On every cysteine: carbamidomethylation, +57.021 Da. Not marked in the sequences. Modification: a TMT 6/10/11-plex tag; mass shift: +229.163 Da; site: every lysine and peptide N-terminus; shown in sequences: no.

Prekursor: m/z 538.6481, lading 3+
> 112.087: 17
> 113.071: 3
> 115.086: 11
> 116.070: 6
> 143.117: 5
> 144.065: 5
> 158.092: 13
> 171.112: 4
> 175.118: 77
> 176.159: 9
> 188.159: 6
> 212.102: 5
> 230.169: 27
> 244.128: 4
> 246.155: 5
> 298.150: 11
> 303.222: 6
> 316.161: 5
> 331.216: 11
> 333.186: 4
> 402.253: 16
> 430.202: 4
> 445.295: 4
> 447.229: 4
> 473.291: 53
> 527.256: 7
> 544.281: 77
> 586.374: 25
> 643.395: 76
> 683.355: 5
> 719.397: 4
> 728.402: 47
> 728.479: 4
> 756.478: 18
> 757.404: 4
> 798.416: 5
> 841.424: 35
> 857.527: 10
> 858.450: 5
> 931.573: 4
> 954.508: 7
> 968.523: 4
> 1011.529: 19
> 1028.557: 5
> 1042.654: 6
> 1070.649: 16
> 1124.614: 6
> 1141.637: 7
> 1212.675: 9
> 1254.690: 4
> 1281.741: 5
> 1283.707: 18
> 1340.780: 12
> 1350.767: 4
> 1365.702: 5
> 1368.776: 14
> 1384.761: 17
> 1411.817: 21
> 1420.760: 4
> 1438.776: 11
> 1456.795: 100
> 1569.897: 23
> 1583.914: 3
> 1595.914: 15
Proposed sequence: TAALGLTGRPNSAR
Estimated confidence: 99%
Mods: only the fixed ones
Precursor error: +0.8 ppm
Backbone bonds with an ion: 12 of 13
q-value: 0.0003
Protein match: Thyroglobulin type-1 domain-containing protein (NEMVEDRAFT_v1g85342, A7RL43)
Organism: Nematostella vectensis
Interpreted peaks: [(112.087, "imm(R-NH3)"), (143.117, "int(LG-CO)"), (158.092, "y1-NH3"), (171.112, "int(LG)"), (175.118, "y1"), (212.102, "int(PN)"), (230.169, "cleaved tag"), (246.155, "y2"), (303.222, "a1"), (316.161, "y3-NH3"), (331.216, "b1"), (333.186, "y3"), (402.253, "b2"), (430.202, "y4-NH3"), (445.295, "a3"), (447.229, "y4"), (473.291, "b3"), (527.256, "y5-NH3"), (544.281, "y5"), (586.374, "b4"), (643.395, "b5"), (683.355, "y6-NH3"), (728.479, "a6"), (756.478, "b6"), (757.404, "y7"), (841.424, "y8-NH3"), (857.527, "b7"), (858.450, "y8"), (954.508, "y9-NH3"), (1011.529, "y10-NH3"), (1028.557, "y10"), (1042.654, "a9"), (1070.649, "b9"), (1124.614, "y11-NH3"), (1141.637, "y11"), (1212.675, "y12"), (1281.741, "b11"), (1283.707, "y13"), (1340.780, "a12"), (1350.767, "b12-H2O"), (1368.776, "b12")]

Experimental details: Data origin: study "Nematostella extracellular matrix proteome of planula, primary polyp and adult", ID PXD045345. The sample derives from Nematostella vectensis. Proteins were proteolysed with trypsin. The measurements were made on Q Exactive.